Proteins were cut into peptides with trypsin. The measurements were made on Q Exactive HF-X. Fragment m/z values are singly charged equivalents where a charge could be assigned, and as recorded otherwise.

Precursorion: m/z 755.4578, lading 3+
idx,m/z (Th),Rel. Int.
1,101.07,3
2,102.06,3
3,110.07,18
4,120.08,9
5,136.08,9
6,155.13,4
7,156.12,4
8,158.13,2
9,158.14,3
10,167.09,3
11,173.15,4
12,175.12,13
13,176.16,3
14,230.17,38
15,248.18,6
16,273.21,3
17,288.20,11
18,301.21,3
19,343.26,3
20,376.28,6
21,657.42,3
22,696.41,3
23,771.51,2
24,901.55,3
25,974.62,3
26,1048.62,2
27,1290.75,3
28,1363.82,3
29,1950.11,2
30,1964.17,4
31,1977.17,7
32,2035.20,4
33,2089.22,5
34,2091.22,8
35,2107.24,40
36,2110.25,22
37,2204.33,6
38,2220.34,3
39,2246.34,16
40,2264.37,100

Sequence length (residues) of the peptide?
Residue count: 14.

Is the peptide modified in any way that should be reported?
Yes, the peptide is modified: a TMT 6/10/11-plex tag on the N-terminus, a TMT 6/10/11-plex tag on K4 and a TMT 6/10/11-plex tag on K11.

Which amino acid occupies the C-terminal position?
It is arginine (R).

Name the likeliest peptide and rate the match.
[+229.1629]-AGGK[+229.1629]EFLETVK[+229.1629]ELR (99%)

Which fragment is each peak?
{"2264.37": "precursor", "230.17": "whole tag", "175.12": "y1", "288.20": "y2", "120.08": "imm. F", "1977.17": "b12", "1964.17": "y13", "102.06": "imm. E", "901.55": "b5", "1290.75": "b8", "974.62": "y6", "273.21": "a1", "301.21": "b1", "1363.82": "y9", "1048.62": "b6"}

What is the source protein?
Core histone macro-H2A.2 (MACROH2A2, Q9P0M6), residues 236 to 249.